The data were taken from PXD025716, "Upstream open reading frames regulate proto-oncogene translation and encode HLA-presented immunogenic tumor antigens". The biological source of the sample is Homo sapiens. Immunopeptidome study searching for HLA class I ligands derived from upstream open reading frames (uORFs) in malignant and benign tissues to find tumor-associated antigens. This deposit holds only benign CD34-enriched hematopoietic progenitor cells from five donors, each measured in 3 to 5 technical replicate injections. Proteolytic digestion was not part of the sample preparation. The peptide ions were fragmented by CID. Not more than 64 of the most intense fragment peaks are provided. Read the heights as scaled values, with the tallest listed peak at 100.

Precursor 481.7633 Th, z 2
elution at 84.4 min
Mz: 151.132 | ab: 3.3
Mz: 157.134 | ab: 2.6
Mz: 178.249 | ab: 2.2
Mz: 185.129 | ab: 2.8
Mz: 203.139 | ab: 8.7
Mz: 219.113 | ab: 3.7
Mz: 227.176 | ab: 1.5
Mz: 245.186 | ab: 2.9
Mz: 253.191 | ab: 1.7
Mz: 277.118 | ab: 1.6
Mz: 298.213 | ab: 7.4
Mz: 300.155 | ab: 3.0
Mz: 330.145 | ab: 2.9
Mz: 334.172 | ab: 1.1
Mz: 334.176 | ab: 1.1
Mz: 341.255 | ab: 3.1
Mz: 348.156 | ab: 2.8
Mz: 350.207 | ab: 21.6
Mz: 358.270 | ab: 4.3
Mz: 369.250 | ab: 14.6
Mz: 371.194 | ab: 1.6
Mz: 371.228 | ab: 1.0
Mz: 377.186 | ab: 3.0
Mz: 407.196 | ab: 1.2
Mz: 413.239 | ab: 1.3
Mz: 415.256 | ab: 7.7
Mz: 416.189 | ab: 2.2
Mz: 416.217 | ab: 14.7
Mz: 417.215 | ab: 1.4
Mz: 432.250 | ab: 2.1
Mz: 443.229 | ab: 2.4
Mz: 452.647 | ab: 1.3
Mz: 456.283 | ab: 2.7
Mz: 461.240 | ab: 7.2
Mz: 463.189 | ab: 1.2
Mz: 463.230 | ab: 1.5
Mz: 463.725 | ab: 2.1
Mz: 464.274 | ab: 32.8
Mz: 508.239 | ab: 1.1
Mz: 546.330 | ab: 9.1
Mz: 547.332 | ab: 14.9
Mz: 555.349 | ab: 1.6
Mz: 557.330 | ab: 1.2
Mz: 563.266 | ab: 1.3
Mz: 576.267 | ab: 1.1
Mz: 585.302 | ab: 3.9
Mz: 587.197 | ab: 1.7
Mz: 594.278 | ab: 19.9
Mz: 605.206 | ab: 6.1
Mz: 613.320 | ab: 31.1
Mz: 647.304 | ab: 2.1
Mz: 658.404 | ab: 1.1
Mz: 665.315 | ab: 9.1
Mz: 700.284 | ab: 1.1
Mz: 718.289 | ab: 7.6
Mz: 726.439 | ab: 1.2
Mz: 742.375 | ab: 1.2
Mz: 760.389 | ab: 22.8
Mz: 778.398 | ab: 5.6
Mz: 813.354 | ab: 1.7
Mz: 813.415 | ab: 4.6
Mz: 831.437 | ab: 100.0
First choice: ALLADEFAL - 99%
Elemental formula: C45H71N9O14 | Share of listed intensity explained: 42% | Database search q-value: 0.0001 | Organism: Homo sapiens | Neutral mass: 961.512 Da | Stretches of unproven order: A1-L2, D5-E6, A8-L9
Ion assignments:
Mz: 151.132 | ab: 3.3 | label: ?
Mz: 157.134 | ab: 2.6 | label: a2
Mz: 178.249 | ab: 2.2 | label: ?
Mz: 185.129 | ab: 2.8 | label: b2
Mz: 203.139 | ab: 8.7 | label: y2
Mz: 219.113 | ab: 3.7 | label: internal FA
Mz: 227.176 | ab: 1.5 | label: internal LL
Mz: 245.186 | ab: 2.9 | label: ?
Mz: 253.191 | ab: 1.7 | label: ?
Mz: 277.118 | ab: 1.6 | label: internal EF
Mz: 298.213 | ab: 7.4 | label: b3
Mz: 300.155 | ab: 3.0 | label: internal LAD
Mz: 330.145 | ab: 2.9 | label: internal EFA-H2O
Mz: 334.172 | ab: 1.1 | label: ?
Mz: 334.176 | ab: 1.1 | label: ?
Mz: 341.255 | ab: 3.1 | label: a4
Mz: 348.156 | ab: 2.8 | label: internal EFA
Mz: 350.207 | ab: 21.6 | label: y3
Mz: 358.270 | ab: 4.3 | label: ?
Mz: 369.250 | ab: 14.6 | label: b4
Mz: 371.194 | ab: 1.6 | label: ?
Mz: 371.228 | ab: 1.0 | label: ?
Mz: 377.186 | ab: 3.0 | label: ?
Mz: 407.196 | ab: 1.2 | label: ?
Mz: 413.239 | ab: 1.3 | label: internal LLAD
Mz: 415.256 | ab: 7.7 | label: ?
Mz: 416.189 | ab: 2.2 | label: ?
Mz: 416.217 | ab: 14.7 | label: ?
Mz: 417.215 | ab: 1.4 | label: ?
Mz: 432.250 | ab: 2.1 | label: ?
Mz: 443.229 | ab: 2.4 | label: ?
Mz: 452.647 | ab: 1.3 | label: ?
Mz: 456.283 | ab: 2.7 | label: ?
Mz: 461.240 | ab: 7.2 | label: y4-H2O
Mz: 463.189 | ab: 1.2 | label: ?
Mz: 463.230 | ab: 1.5 | label: ?
Mz: 463.725 | ab: 2.1 | label: ?
Mz: 464.274 | ab: 32.8 | label: ?
Mz: 508.239 | ab: 1.1 | label: ?
Mz: 546.330 | ab: 9.1 | label: ?
Mz: 547.332 | ab: 14.9 | label: ?
Mz: 555.349 | ab: 1.6 | label: ?
Mz: 557.330 | ab: 1.2 | label: ?
Mz: 563.266 | ab: 1.3 | label: ?
Mz: 576.267 | ab: 1.1 | label: y5-H2O
Mz: 585.302 | ab: 3.9 | label: ?
Mz: 587.197 | ab: 1.7 | label: ?
Mz: 594.278 | ab: 19.9 | label: y5
Mz: 605.206 | ab: 6.1 | label: ?
Mz: 613.320 | ab: 31.1 | label: b6
Mz: 647.304 | ab: 2.1 | label: y6-H2O
Mz: 658.404 | ab: 1.1 | label: ?
Mz: 665.315 | ab: 9.1 | label: y6
Mz: 700.284 | ab: 1.1 | label: ?
Mz: 718.289 | ab: 7.6 | label: ?
Mz: 726.439 | ab: 1.2 | label: ?
Mz: 742.375 | ab: 1.2 | label: b7-H2O
Mz: 760.389 | ab: 22.8 | label: b7
Mz: 778.398 | ab: 5.6 | label: y7
Mz: 813.354 | ab: 1.7 | label: ?
Mz: 813.415 | ab: 4.6 | label: b8-H2O
Mz: 831.437 | ab: 100.0 | label: ?